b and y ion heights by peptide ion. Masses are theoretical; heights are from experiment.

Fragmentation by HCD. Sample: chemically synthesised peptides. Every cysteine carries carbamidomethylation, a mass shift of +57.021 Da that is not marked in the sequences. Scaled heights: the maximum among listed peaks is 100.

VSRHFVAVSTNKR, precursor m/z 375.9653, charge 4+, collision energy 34
175.119 73 y1
187.108 7 b2
209.132 6 y3^2
240.638 17 b4^2
259.656 8 y4^2
303.172 30 y5^2
303.214 45 y2
314.172 99 b5^2
341.198 4 y9^3
343.209 47 b3
352.706 16 y6^2
363.706 73 b6^2
386.884 1 y10^3
388.225 23 y7^2
399.224 95 b7^2
417.257 56 y3
437.759 5 y8^2
448.759 8 b8^2
467.928 3 y12^3
480.268 57 b4
492.275 3 b9^2
518.305 33 y4
605.337 100 y5
627.336 35 b5
704.405 26 y6
726.405 8 b6
775.442 29 y7
797.442 19 b7
874.510 3 y8
896.510 2 b8

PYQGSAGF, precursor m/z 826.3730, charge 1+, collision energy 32
166.086 8 y1
223.108 17 y2
261.123 84 b2
294.145 7 y3
389.182 100 b3
438.198 5 y5
446.203 33 b4
533.235 18 b5
566.257 20 y6
604.273 11 b6
661.294 8 b7
729.320 7 y7

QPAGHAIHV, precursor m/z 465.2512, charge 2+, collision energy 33
118.086 13 y1
220.137 2 y4^2
226.119 3 b2
255.145 100 y2
288.666 11 y5^2
317.177 8 y6^2
352.696 6 y7^2
368.229 10 y3
401.222 12 y8^2
406.712 22 b8^2
439.266 19 y4
576.325 9 y5
704.384 19 y7
801.437 3 y8
812.416 4 b8

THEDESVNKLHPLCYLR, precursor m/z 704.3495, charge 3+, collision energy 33
175.119 8 y1
239.114 66 b2
368.156 16 b3
411.221 7 y6^2
451.266 1 y3
479.750 12 y7^2
483.183 7 b4
577.278 3 b10^2
600.340 3 y9^2
611.297 6 y4
612.226 5 b5
645.807 9 b11^2
657.361 3 y10^2
699.258 3 b6
706.895 3 y11^2
724.381 5 y5
750.411 7 y12^2
798.326 4 b7
814.932 8 y13^2
821.434 100 y6
872.446 17 y14^2
912.369 5 b8
936.967 38 y15^2
958.493 39 y7
1040.464 3 b9
1071.577 13 y8
1199.672 3 y9
1313.715 2 y10

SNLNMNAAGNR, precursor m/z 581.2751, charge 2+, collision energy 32
175.119 13 y1
202.082 100 b2
289.162 3 y2
315.166 16 b3
346.183 24 y3
417.220 33 y4
429.209 7 b4
488.258 32 y5
560.250 5 b5
602.300 54 y6
733.341 41 y7
745.330 1 b7
847.384 64 y8
960.468 17 y9

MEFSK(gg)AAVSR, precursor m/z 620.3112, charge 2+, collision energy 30
175.119 9 y1
261.090 100 b2
262.151 37 y2
361.219 28 y3
373.219 12 y6^2
408.159 18 b3
416.735 19 y7^2
432.257 42 y4
490.270 86 y8^2
495.191 5 b4
503.294 86 y5
554.791 12 y9^2
737.329 6 b5
745.432 40 y6
808.366 5 b6
832.464 85 y7
978.471 6 b8
979.532 96 y8
1108.575 19 y9

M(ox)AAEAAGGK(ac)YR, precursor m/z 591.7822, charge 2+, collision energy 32
175.119 15 y1
219.080 100 b2
290.117 52 b3
338.182 9 y2
419.159 23 b4
490.197 13 b5
561.234 4 b6
565.309 17 y4
622.331 91 y5
693.368 95 y6
764.405 89 y7
893.448 84 y8
964.485 63 y9
1035.522 14 y10

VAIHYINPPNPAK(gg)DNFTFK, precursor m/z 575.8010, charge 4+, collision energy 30
147.113 15 y1
171.113 14 b2
292.663 3 b5^2
294.181 20 y2
349.205 2 b6^2
395.229 18 y3
406.227 17 b7^2
421.256 19 b4
454.753 9 b8^2
497.253 12 y12^3
503.279 3 b9^2
507.256 7 y7^2
542.297 13 y4
542.775 2 y8^2
560.301 13 b10^2
584.319 37 b5
591.301 89 y9^2
648.323 12 y10^2
656.340 19 y5
673.002 8 y16^3
696.849 49 y11^2
710.697 5 y17^3
734.376 11 y18^3
745.375 100 y12^2
771.367 43 y6
802.397 8 y13^2
811.446 80 b7
940.471 3 y15^2
1013.505 23 y7
1084.542 6 y8
1119.595 5 b10
1181.595 22 y9
1295.638 3 y10
1392.691 5 y11

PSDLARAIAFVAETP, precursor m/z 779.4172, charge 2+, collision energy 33
116.071 67 y1
185.092 11 b2
217.118 68 y2
300.119 13 b3
346.161 2 y3
356.193 3 b7^2
412.735 8 b8^2
413.203 2 b4
448.253 42 b9^2
484.240 2 b5
521.788 100 b10^2
571.322 66 b11^2
606.840 42 b12^2
640.341 6 b6
671.362 19 b13^2
711.378 9 b7
721.886 10 b14^2
824.462 24 b8
895.500 44 b9
1042.568 87 b10
1141.636 62 b11
1212.674 44 b12
1341.716 48 b13
1442.764 10 b14

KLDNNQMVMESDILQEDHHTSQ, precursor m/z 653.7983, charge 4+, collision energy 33
147.076 100 y1
234.108 21 y2
242.186 17 b2
293.153 27 b5^2
357.182 16 b6^2
427.175 5 y7^2
471.256 13 b4
472.215 16 y4
491.205 12 y8^2
585.299 17 b5
604.289 12 y10^2
609.274 23 y5
705.318 23 y12^2
713.358 73 b6
724.301 19 y6
769.840 14 y13^2
835.360 36 y14^2
844.398 43 b7
853.344 18 y7
943.467 14 b8
981.402 26 y8
1094.486 30 y9
1207.570 5 y10